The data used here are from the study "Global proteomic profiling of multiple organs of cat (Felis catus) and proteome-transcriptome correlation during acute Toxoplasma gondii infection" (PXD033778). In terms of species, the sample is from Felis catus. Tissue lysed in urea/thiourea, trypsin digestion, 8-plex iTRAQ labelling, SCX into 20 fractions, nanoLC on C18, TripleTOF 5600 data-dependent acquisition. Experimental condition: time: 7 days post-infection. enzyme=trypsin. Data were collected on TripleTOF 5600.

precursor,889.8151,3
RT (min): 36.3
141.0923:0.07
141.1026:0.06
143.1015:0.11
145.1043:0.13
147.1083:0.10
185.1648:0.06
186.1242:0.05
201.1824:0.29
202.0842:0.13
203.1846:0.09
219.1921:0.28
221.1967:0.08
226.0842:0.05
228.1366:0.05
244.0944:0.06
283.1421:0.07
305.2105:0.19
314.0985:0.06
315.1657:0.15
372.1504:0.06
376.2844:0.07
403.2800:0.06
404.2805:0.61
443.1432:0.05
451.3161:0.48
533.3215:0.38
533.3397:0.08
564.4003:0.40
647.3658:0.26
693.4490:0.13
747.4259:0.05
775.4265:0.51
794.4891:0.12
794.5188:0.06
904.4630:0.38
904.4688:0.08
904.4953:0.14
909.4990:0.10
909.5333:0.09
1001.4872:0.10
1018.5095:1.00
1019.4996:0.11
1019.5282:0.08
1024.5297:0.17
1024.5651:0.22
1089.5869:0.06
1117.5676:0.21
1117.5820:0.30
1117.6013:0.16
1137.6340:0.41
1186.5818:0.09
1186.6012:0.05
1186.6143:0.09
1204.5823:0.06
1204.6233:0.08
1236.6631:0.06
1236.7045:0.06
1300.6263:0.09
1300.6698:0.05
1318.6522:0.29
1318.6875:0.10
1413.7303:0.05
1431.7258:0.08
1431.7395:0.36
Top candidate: [iTRAQ8plex]-VENQENVSNLVIDDTELK[iTRAQ8plex] (99%)
PTMs: an iTRAQ 8-plex tag on the N-terminus and an iTRAQ 8-plex tag on K18
Molecular formula: C100[13C]14H191N29[15N]2O41
Calculated mass: 2666.4224 Da
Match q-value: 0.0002
Protein: Adenylyl cyclase-associated protein (CAP1, A0ABI8AJ08)
Protein's organism: Felis catus
Annotated peaks:
ion	m/z
y1	451.3161
y2	564.4003
y3	693.4490
y4	794.4891
y5	909.5333
y6	1024.5297
y7	1137.6340
y8	1236.7045
b1	404.2805
b2	533.3215
b3	647.3658
b4	775.4265
b5	904.4688
b6	1018.5095
b7	1117.5820
b8	1204.6233
b9	1318.6522
b10	1431.7395
b6-17	1001.4872
b8-18	1186.6012
b9-18	1300.6263
b10-18	1413.7303
a1	376.2844
a4	747.4259
a7	1089.5869
int(SN)	202.0842
int(EN-18)	226.0842
int(NL)	228.1366
int(EN)	244.0944
int(SNL)	315.1657
int(ENQ)	372.1504
tag ion	305.2105